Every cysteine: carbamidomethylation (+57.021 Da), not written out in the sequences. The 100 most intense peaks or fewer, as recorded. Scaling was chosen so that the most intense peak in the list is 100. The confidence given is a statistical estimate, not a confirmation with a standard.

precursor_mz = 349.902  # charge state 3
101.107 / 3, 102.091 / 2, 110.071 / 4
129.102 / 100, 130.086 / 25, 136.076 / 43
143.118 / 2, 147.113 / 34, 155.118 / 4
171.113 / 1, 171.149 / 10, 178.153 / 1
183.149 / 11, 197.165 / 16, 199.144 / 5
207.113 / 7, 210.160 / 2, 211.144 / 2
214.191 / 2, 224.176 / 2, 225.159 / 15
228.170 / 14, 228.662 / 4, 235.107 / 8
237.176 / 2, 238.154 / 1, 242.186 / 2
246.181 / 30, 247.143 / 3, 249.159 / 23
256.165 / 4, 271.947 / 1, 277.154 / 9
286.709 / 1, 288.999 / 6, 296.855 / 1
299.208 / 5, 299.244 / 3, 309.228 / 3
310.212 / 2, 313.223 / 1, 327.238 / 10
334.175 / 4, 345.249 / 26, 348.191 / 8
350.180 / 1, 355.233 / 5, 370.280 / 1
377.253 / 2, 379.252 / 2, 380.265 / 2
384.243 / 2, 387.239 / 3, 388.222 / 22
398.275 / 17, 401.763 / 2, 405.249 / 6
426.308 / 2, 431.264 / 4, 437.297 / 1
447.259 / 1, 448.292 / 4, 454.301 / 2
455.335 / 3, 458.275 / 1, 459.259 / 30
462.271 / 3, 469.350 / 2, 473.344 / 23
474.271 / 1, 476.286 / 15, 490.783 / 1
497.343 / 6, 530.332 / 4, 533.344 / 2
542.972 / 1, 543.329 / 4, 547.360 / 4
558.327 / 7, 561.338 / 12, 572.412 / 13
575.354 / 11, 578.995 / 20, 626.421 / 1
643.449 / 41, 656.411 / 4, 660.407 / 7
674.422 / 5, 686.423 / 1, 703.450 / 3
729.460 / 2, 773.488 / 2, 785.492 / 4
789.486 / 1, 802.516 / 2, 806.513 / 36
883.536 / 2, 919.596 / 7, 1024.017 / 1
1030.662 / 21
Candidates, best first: {"KLYAVKVVK": "99%"}
Modified residues: none
Elemental formula: C51H90N12O11
Bond coverage: 8 of 8
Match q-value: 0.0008
Taxon: Homo sapiens
Measured neutral mass: 1046.684 Da
Order not shown by the fragments: none
Explained peaks: 147.113 y1 +K, 246.181 y2 +V, 345.249 y3 +V, 473.344 y4 +K, 237.176 y4²⁺, 572.412 y5 +V, 286.709 y5²⁺, 643.449 y6 +A, 806.513 y7 +Y, 919.596 y8 +L, 242.186 b2 +KL, 405.249 b3 +Y, 476.286 b4 +A, 575.354 b5 +V, 703.450 b6 +K, 802.516 b7 +V, 401.763 b7²⁺, 129.102 y1-H2O, 130.086 y1-NH3, 228.170 y2-H2O, 327.238 y3-H2O, 455.335 y4-H2O, 228.662 y4-NH3²⁺, 626.421 y6-NH3, 789.486 y7-NH3, 224.176 b2-H2O, 225.159 b2-NH3, 387.239 b3-H2O, 388.222 b3-NH3, 458.275 b4-H2O, 459.259 b4-NH3, 558.327 b5-NH3, 686.423 b6-NH3, 785.492 b7-NH3, 101.107 a1, 214.191 a2, 377.253 a3, 448.292 a4, 547.360 a5, 143.118 int(AV-CO), 171.113 int(AV), 171.149 int(VV-CO), 199.144 int(VV), 207.113 int(YA-CO), 235.107 int(YA), 249.159 int(LY-CO), 277.154 int(LY), 299.208 int(AVK), 334.175 int(YAV), 348.191 int(LYA), 398.275 int(AVKV), 426.308 int(VKVV), 447.259 int(LYAV), 462.271 int(YAVK), 136.076 imm Y

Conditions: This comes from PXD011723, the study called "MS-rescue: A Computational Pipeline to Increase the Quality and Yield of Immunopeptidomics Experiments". The biological source of the sample is Homo sapiens. Recorded for this sample: strain: Jurkat; material: cells; health: T-cell acute lymphoblastic leukemia; treatment: lysis with sodium deoxycholate; dose: 0.25% (w/v); extract: HLA class I immunoprecipitation (W6/32); fraction: pooled even fractions. Digestion protocol: none (no protease). Mass spectrometer: Orbitrap Fusion Lumos.